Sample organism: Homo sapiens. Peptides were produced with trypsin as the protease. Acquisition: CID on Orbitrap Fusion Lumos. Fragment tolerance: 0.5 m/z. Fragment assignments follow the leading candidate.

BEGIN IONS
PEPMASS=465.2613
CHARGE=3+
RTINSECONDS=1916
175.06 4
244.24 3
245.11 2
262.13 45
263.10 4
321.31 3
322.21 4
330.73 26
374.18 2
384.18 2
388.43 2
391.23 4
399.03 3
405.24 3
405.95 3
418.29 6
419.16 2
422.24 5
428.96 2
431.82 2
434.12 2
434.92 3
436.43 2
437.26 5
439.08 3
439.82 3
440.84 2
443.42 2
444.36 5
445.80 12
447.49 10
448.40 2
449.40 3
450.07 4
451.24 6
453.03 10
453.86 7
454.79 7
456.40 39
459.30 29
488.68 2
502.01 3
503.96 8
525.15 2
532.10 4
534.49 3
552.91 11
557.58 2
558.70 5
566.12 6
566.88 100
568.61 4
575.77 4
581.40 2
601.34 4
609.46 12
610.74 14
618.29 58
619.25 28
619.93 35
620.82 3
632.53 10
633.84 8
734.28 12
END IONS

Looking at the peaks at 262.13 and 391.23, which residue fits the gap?
Measured gap 129.10 versus residue mass 129.04: a match to glutamate (E).

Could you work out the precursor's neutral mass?
1392.762 Da, where the mass equals 3 times (m/z − 1.00728).

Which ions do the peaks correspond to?
  175.06 y1
  262.13 y2
  391.23 y3
  330.73 y5++
  418.29 b1
  532.10 b2
  734.28 b4
  445.80 b5++
  566.88 b7++
  610.74 b8++
  459.30 prec-H2O+++
  419.16 b1 isotope

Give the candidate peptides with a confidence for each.
  (tmtpro)-LNSDRLESR, probability 0.99